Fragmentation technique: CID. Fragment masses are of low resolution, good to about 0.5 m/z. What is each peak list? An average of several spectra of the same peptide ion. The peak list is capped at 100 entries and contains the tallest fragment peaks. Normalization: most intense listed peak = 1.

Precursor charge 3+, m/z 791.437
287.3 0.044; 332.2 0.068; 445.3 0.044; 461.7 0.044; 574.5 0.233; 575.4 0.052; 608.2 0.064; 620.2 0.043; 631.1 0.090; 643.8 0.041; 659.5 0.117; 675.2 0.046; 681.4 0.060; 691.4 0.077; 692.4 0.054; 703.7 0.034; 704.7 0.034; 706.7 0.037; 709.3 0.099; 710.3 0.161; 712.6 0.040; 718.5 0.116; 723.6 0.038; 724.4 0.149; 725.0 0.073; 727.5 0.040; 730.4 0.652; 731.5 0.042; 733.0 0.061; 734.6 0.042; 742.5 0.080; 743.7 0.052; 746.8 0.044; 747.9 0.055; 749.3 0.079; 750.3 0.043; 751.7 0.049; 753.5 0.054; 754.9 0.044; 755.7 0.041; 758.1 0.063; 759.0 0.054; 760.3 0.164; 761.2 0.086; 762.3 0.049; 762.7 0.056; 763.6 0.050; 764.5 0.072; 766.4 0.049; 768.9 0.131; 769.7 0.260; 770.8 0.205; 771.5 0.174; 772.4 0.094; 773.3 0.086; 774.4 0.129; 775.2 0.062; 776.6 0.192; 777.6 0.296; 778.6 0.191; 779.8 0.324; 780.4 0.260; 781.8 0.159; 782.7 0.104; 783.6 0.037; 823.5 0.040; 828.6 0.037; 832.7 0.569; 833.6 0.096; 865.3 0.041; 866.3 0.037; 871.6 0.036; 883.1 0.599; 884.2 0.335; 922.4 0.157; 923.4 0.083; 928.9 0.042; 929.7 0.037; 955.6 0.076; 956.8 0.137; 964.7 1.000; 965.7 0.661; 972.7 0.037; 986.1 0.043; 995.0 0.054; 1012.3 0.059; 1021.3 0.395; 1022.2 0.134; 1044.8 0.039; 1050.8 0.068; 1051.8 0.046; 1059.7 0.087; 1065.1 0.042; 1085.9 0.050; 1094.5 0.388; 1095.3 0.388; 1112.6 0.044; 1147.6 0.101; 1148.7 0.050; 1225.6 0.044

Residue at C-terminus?
Arginine (R).

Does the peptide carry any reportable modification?
Nope.

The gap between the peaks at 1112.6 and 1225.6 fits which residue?
Taking the difference yields 113.0, in agreement with leucine or isoleucine (L/I), residue mass 113.1.

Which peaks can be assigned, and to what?
y(8) (922.4), y(10) (1147.6), y(10)^2 (574.5), y(11)^2 (631.1), y(12)^2 (659.5), y(13)^2 (710.3), y(14)^2 (760.3), y(16)^2 (832.7), y(17)^2 (883.1), y(18)^2 (964.7), y(19)^2 (1021.3), y(20)^2 (1094.5), y(20)^3 (730.4), b(3) (332.2), b(4) (445.3), b(5) (608.2), b(6) (709.3), b(11) (1112.6), b(12) (1225.6), b(15)^2 (774.4), b(6)-H2O (691.4), y(8) iso1 (923.4), y(10) iso1 (1148.7)

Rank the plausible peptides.
#1 AIFIYTSGTTGLPKPAILSHER (prob. 99%)

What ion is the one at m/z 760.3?
The identity of the m/z 760.3 peak is y(14)^2: the last 14 residues (TTGLPKPAILSHER), charge 2+.

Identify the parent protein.
Long-chain fatty acid transport protein 5 (Slc27a5, Q9ES38), residues 290 to 311.

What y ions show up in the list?
y8, y10, y11, y12, y13, y14, y16, y17, y18, y19 and y20.

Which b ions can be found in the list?
b3, b4, b5, b6, b11, b12 and b15.